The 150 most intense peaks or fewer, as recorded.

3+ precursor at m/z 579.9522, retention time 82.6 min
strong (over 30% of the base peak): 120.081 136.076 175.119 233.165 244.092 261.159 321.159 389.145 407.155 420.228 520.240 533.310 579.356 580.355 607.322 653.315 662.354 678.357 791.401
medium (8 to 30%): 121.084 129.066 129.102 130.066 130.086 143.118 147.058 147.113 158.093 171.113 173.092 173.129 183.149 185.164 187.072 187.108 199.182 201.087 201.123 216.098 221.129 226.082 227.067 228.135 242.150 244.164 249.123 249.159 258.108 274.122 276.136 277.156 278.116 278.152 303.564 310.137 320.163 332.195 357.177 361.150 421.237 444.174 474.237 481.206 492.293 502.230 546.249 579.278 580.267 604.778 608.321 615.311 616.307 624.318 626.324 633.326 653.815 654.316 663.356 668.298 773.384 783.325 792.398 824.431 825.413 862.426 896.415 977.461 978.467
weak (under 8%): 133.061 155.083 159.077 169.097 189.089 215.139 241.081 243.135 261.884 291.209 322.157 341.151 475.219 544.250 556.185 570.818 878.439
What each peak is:
- y(1), 147.113
- y(2), 321.159
- y(3), 420.228
- y(4), 533.310
- y(5), 662.354
- y(6), 791.401
- y(7), 862.426
- y(8), 977.461
- b(2), 244.092
- b(3), 407.155
- b(4), 520.240
- b(5), 633.326
- y(1)-H2O, 129.102
- y(1)-NH3, 130.086
- y(6)-H2O, 773.384
- b(2)-H2O, 226.082
- b(2)-NH3, 227.067
- b(3)-H2O, 389.145
- b(4)-H2O, 502.230
- b(5)-H2O, 615.311
- a(2), 216.098
- int DA-CO, 159.077
- int AE-CO, 173.092
- int DA, 187.072
- int AE, 201.087
- int EI-CO, 215.139
- int IQ, 242.150
- int EI, 243.135
- int YL-CO, 249.159
- int VC[Propionamide], 274.122
- int YL, 277.156
- int IQD, 357.177
- int QDAE, 444.174
- Y immonium, 136.076
- y(5) isotope, 663.356
- y(6) isotope, 792.398
- y(8) isotope, 978.467
Call: ENYLIQDAEEIVC[Propionamide]K (prob. 0.99)
Modified residues: propionamide on C13
Precursor error: +3.3 ppm
Bond coverage: 12 of 13
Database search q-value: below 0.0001

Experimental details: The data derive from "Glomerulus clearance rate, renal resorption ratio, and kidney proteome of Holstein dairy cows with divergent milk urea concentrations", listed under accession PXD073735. The sample is from Bos taurus. Recorded for this sample: strain: German Holstein; material: kidney cortex and medulla; medium: total mixed ration, 15% crude protein. The peptides come from proteins digested with trypsin. Mass spectrometer: Q Exactive HF.